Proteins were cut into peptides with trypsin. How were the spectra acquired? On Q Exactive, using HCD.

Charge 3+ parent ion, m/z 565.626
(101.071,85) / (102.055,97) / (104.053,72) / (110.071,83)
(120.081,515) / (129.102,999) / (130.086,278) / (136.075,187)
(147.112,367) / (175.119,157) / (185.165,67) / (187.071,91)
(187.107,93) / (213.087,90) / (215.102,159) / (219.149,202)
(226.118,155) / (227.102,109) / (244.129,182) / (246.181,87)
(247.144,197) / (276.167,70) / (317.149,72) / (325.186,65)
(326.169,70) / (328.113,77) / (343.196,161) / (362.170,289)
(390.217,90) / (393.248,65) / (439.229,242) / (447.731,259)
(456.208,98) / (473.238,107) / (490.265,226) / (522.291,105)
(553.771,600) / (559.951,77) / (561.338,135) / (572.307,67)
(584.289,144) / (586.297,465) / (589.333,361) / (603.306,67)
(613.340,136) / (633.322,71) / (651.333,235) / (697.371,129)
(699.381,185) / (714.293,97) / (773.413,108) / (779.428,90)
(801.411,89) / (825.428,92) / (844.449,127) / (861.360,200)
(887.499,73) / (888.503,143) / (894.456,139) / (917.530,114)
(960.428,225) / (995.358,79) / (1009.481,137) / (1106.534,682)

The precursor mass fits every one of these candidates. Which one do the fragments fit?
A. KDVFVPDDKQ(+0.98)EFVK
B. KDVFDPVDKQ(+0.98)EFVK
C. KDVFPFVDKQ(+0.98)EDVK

A.

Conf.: 99%
What each peak is: 147.112 is y1 +K, 246.181 is y2 +V, 393.248 is y3 +F, 522.291 is y4 +E, 651.333 is y5 +Q(+0.98), 326.169 is y5++, 779.428 is y6 +K, 390.217 is y6++, 894.456 is y7 +D, 447.731 is y7++, 1009.481 is y8 +D, 1106.534 is y9 +P, 553.771 is y9++, 603.306 is y10++ +V, 244.129 is b2 +KD, 343.196 is b3 +V, 490.265 is b4 +F, 589.333 is b5 +V, 801.411 is b7 +PD, 129.102 is y1-H2O, 130.086 is y1-NH3, 633.322 is y5-H2O, 226.118 is b2-H2O, 227.102 is b2-NH3, 325.186 is b3-H2O, 473.238 is b4-NH3, 572.307 is b5-NH3, 561.338 is a5, 773.413 is a7, 559.951 is parent-NH3+++, 187.107 is internal-DV-CO, 213.087 is internal-PD, 215.102 is internal-DV, 219.149 is internal-VF-CO, 247.144 is internal-VF, 328.113 is internal-PDD, 362.170 is internal-DVF, 456.208 is internal-PDDK, 714.293 is internal-PDDKQ(+0.98)E, 102.055 is immonium E, 120.081 is immonium F